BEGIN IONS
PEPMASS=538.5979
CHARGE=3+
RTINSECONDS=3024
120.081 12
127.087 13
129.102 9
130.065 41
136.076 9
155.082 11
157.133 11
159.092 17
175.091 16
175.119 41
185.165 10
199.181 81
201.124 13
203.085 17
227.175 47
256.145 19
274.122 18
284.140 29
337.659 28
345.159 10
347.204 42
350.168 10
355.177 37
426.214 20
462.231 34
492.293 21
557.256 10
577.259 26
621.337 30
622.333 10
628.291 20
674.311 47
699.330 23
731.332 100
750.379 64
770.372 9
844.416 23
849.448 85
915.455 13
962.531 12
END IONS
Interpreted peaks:
175.12: y1
347.20: y3
462.23: y4
577.26: y5
674.31: y6
337.66: y6^2
731.33: y7
844.42: y8
915.46: y9
203.09: b2
274.12: b3
345.16: b4
628.29: b6
699.33: b7
770.37: b8
175.09: a2
127.09: GP-CO internal
155.08: GP internal
256.15: PW-CO internal
284.14: PW internal
355.18: APW internal
426.21: AAPW internal
159.09: W immonium
Candidates, best first:
* MAAAPWAALGPDDTAR - firm, 99%
PTMs: none
Error: +3.2 ppm
Explained intensity: 56%
Bond coverage: 12 of 15
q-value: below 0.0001
Protein match: SalK (OGH68_14355, A0ABY6I6C0)
Protein's organism: Streptomyces peucetius
Neutral mass: 1612.772 Da
Residues whose order the peaks leave open: M1-A2, P5-W6, T14-A15

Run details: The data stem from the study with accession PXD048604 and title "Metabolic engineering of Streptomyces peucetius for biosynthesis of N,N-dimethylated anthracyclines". The sample is from Streptomyces peucetius subsp. caesius. Enzymatic digestion was performed using trypsin. Instrument used: Q Exactive HF. Fragmentation used: HCD.